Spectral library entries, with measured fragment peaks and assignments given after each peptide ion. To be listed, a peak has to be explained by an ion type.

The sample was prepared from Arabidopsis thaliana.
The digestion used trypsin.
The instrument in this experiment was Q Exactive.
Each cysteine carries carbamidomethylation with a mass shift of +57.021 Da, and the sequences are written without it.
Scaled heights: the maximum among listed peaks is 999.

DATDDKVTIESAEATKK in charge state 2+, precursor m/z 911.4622
129.103(713) y1-H2O
130.087(45) y1-NH3
147.114(91) y1
159.077(98) a2
187.073(165) b2
217.081(44) int. TD
230.150(171) int. TK
244.130(105) int. DK
275.208(172) y2
288.121(141) b3
332.109(181) int. TDD
359.158(47) int. DDK
376.256(171) y3
385.138(87) b4-H2O
403.150(95) b4
447.295(225) y4
460.208(102) int. TDDK
500.166(120) b5-H2O
518.175(208) b5
576.339(93) y5
628.262(100) b6-H2O
646.271(145) b6
647.381(50) y6
652.877(102) y12^2
710.389(148) y13^2
717.346(87) a7
727.339(157) b7-H2O
728.323(50) b7-NH3
734.407(235) y7
745.343(551) b7
818.434(51) y15^2
828.378(86) b8-H2O
845.443(84) y8-H2O
846.390(143) b8
853.950(179) y16^2
863.451(318) y8
902.459(323) parent-H2O^2
931.474(32) a9
941.461(41) b9-H2O
959.463(38) b9
976.532(213) y9
1059.569(50) y10-H2O
1077.585(999) y10
1088.517(55) b10
1158.639(33) y11-H2O
1176.651(577) y11
1304.750(122) y12
1375.628(37) b13
1419.783(34) y13
1446.655(43) b14
1529.710(41) b15-H2O
1547.705(31) b15
Reliability: high